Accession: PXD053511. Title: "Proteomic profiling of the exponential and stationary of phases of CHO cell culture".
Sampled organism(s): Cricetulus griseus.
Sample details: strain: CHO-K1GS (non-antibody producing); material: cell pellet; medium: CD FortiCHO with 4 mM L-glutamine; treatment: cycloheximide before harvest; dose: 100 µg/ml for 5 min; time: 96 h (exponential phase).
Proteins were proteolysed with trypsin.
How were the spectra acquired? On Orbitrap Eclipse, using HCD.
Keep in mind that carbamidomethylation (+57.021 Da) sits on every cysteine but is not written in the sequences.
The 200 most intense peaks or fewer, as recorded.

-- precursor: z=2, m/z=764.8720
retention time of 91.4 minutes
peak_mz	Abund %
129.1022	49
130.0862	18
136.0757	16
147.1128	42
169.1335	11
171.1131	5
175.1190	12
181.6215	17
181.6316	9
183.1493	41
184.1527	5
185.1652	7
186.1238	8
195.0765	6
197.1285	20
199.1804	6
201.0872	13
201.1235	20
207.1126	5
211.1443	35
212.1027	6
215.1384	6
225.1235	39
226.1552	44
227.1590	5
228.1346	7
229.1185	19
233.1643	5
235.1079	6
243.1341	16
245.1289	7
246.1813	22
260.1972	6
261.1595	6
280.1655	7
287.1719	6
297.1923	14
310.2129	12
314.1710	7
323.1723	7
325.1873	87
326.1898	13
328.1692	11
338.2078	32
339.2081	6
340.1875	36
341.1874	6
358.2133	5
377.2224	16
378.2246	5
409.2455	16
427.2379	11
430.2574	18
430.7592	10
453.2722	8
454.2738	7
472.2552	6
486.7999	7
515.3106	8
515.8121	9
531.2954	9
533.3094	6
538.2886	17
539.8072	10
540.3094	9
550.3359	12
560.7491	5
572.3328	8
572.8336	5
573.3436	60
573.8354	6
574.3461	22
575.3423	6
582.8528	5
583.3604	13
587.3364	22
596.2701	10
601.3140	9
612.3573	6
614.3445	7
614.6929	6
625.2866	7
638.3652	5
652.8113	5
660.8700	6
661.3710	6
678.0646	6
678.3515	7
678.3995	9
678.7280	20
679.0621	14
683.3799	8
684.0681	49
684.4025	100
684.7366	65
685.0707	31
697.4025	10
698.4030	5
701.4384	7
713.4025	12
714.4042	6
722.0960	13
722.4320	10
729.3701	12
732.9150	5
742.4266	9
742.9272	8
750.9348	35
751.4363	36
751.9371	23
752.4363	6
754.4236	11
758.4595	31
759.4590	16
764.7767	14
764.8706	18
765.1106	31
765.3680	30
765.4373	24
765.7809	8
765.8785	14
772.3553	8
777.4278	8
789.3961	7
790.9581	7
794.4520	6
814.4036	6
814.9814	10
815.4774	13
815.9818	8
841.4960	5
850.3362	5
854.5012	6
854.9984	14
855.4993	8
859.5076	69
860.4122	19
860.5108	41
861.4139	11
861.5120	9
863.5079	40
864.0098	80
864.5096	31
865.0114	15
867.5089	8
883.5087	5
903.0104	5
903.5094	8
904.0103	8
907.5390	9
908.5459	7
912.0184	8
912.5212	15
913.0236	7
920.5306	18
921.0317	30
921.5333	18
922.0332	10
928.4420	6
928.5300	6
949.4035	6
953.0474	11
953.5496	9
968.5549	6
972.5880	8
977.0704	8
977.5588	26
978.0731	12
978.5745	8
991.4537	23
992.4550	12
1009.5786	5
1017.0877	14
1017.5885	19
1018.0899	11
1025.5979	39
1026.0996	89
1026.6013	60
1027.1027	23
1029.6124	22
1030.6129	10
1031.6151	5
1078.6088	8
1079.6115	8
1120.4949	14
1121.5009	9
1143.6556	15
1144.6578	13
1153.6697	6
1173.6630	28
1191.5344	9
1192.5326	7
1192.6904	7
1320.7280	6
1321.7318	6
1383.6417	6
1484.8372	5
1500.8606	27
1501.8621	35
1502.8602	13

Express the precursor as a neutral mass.
Evaluating 2 × (m/z − 1.00728) gives 1527.729 Da.

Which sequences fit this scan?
{"[Gln->pyro-Glu]-QLLAEMMQSHMVK": "firm"}

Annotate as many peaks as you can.
y1	147.1128
y2	246.1813
y3	377.2224
y5	601.3140
y6	729.3701
y7	860.4122
y8	991.4537
y9	1120.4949
y9 2+	560.7491
y10	1191.5344
y10 2+	596.2701
y11 2+	652.8113
b2	225.1235
b3	338.2078
b4	409.2455
b5	538.2886
y1-H2O	129.1022
y1-NH3	130.0862
b2-H2O	207.1126
a2	197.1285
a3	310.2129
parent 2+	764.8706
b3 M+1	339.2081
y3 M+1	378.2246
parent 2+ M+1	765.3680
y7 M+1	861.4139
y8 M+1	992.4550
y9 M+1	1121.5009
y10 M+1	1192.5326

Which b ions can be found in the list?
b2, b3, b4 and b5.

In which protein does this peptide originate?
von Willebrand factor A domain-containing protein 8 (Vwa8, G3HGT4), residues 428 to 440; it is shared, with other genes numbering 1.

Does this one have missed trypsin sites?
No missed sites.

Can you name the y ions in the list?
y1, y2, y3, y5, y6, y7, y8, y9, y10 and y11.